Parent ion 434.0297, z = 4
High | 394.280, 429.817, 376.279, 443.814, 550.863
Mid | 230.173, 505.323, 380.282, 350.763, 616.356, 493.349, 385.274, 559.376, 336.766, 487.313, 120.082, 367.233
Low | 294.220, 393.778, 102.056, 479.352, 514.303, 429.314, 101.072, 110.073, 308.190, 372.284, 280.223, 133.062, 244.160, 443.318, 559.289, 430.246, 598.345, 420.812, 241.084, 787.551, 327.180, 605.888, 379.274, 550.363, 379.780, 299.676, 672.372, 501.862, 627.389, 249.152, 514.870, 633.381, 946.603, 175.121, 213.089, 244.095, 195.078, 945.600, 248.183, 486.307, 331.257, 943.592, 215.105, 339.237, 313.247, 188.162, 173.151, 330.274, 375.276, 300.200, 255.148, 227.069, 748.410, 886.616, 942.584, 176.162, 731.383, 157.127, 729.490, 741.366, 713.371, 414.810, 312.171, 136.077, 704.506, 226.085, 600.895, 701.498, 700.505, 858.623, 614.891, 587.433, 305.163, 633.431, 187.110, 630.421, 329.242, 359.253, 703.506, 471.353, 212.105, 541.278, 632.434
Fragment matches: [(101.072, "imm(Q)"), (102.056, "imm(E)"), (187.110, "int SV"), (215.105, "int VD"), (230.173, "cleaved tag"), (244.095, "int DQ"), (244.160, "y2-H2O(2+)"), (294.220, "b1(2+)"), (308.190, "y3-H2O(2+)"), (350.763, "b2(2+)"), (359.253, "y1-NH3"), (376.279, "y1"), (385.274, "b3-H2O(2+)"), (394.280, "b3(2+)"), (443.814, "b4(2+)"), (487.313, "y2-H2O"), (493.349, "b5(2+)"), (505.323, "y2"), (550.863, "b6(2+)"), (587.433, "b1"), (605.888, "b7-H2O(2+)"), (614.891, "b7(2+)"), (616.356, "y3-NH3"), (633.381, "y3"), (731.383, "y4-NH3"), (748.410, "y4"), (787.551, "b3"), (858.623, "a4"), (886.616, "b4")]
Interpretation: [+229.1629]-K[+229.1629]LSVVDQEK[+229.1629]
Conf.: 99%
Calculated monoisotopic mass: 1732.0703 Da
Precursor mass error: +11.2 ppm
Intensity explained: 60%
Bond coverage: 8 of 8
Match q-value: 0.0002
Protein: Beta-enolase (Eno3, P21550)
Residues: 81-89
Observed mass: 1732.090 Da
Residues the ladder does not order: none

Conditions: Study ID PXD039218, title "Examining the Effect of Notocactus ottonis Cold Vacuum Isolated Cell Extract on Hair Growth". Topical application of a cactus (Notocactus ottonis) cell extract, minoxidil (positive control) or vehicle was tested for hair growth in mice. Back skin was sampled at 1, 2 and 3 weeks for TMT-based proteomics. Skin proteins extracted, FASP trypsin digestion, TMT 10-plex labelling, basic pH reversed-phase stage-tip fractionation into 12 fractions, LC-MS/MS on Q Exactive. Sample conditions: organism: Mus musculus; material: skin; treatment: vehicle (propylene glycol, ethanol, water); time: 1 week; fraction: 4. Peptides were generated by digestion with trypsin. Acquisition: HCD on Q Exactive.